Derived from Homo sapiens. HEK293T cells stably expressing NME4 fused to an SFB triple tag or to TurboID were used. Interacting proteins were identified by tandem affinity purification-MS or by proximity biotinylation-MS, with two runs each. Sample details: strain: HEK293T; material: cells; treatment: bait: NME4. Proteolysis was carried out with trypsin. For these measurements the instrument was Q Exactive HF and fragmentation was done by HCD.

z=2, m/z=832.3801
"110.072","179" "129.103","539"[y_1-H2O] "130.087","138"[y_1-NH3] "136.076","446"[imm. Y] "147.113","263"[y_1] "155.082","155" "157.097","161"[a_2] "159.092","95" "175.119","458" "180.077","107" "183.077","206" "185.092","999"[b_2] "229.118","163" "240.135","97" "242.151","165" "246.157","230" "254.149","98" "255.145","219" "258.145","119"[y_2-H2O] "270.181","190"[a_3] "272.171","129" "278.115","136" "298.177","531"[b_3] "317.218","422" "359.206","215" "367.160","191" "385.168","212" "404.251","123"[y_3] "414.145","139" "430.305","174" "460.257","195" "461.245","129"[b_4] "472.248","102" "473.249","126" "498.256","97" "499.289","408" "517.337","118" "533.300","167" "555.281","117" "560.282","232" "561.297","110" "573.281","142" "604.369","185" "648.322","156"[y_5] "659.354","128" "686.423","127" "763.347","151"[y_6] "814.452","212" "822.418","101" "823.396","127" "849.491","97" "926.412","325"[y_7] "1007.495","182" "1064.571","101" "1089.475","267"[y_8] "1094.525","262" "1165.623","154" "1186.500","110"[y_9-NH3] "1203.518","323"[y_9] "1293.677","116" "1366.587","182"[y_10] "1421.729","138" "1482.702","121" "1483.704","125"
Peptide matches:
* [+26.0157]-TGLYNYYDDEKEK	0.85
* something unlisted	0.15
Calculated monoisotopic mass: 1662.7413 Da
Precursor error: +2.6 ppm
Intensity explained: 40%
Bonds covered: 9 of 12
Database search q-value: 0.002
Taxon: Homo sapiens
Observed mass: 1662.746 Da
Order taken from the database: T1-G2, D9-E10, K11-E12